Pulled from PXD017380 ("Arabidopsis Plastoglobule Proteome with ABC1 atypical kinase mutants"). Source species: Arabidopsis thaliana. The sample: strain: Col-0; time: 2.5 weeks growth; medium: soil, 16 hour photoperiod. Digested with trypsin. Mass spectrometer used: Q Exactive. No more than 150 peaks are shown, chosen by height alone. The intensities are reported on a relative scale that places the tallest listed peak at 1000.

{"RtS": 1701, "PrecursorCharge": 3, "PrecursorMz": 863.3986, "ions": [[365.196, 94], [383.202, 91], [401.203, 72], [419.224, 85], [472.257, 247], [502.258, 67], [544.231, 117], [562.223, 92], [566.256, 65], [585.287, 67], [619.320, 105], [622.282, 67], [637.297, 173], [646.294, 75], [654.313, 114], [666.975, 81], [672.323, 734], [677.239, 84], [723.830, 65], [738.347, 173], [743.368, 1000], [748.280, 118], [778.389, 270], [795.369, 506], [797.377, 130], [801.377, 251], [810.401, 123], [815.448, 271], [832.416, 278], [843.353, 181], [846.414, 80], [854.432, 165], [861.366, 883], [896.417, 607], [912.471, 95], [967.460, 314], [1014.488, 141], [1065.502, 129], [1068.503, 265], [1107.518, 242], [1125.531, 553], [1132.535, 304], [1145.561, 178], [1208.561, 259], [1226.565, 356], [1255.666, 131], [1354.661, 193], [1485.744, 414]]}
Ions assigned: 419.224: y4 | 566.256: y5 | 637.297: y6 | 738.347: y7 | 795.369: y8 | 896.417: y9 | 967.460: y10 | 1068.503: y11 | 1125.531: y12 | 1226.565: y13 | 562.223: b4 | 677.239: b5 | 748.280: b6 | 861.366: b7 | 832.416: y9-CH4SO | 1107.518: y12-H2O | 1208.561: y13-H2O | 843.353: b7-H2O | 622.282: b11-H2O++ | 723.830: b13-NH3++ | 401.203: internal-PTTT
Potential peptides: {"[+42.0106]-M[+15.9949]KEDDALPTTTTTGTATGTAM[+15.9949]ANSK": "strong", "M[+15.9949]K[+42.0106]EDDALPTTTTTGTATGTAM[+15.9949]ANSK": "very weak"}
Chemical formula: C103H174N28O45S2
Calculated monoisotopic mass: 2587.1629 Da
Precursor mass error: +4.3 ppm
Explained intensity: 49%
Observed mass: 2587.174 Da
Order not shown by the fragments: M1-D4, P8-T12, A22-K25